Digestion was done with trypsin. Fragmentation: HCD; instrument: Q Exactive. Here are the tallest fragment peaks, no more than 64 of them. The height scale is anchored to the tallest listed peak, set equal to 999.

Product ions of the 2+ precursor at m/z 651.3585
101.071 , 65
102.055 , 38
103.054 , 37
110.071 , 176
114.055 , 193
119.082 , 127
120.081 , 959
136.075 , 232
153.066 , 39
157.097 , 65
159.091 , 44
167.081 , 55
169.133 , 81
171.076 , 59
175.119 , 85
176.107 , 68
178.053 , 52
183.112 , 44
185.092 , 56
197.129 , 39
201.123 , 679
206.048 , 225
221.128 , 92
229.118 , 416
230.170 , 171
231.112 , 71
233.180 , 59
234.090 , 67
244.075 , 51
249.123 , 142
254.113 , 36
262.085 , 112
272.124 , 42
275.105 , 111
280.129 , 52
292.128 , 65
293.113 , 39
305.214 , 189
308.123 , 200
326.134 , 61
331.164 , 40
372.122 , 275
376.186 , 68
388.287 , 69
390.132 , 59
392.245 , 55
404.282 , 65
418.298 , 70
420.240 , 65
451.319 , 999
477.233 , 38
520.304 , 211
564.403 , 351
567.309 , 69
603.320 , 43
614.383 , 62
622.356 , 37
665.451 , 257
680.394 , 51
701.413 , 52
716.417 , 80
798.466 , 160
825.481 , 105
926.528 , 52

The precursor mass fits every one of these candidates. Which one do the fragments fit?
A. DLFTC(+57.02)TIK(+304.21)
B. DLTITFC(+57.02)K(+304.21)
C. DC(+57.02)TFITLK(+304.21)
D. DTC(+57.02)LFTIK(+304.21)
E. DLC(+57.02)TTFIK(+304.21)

(A)
b and y ions matched in the spectrum: 8 for A, 2 for B, 3 for C, 3 for D and 3 for E.

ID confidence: firm, 99%
Interpreted peaks: 120.081 [imm(F)]; 201.123 [a2]; 221.128 [internal FT-CO]; 229.118 [b2]; 231.112 [internal FT-H2O]; 234.090 [internal TC(+57.02)-CO]; 244.075 [internal TC(+57.02)-H2O]; 249.123 [internal FT]; 262.085 [internal TC(+57.02)]; 305.214 [cleaved tag]; 376.186 [b3]; 451.319 [y1]; 477.233 [b4]; 564.403 [y2]; 665.451 [y3]; 825.481 [y4]; 926.528 [y5]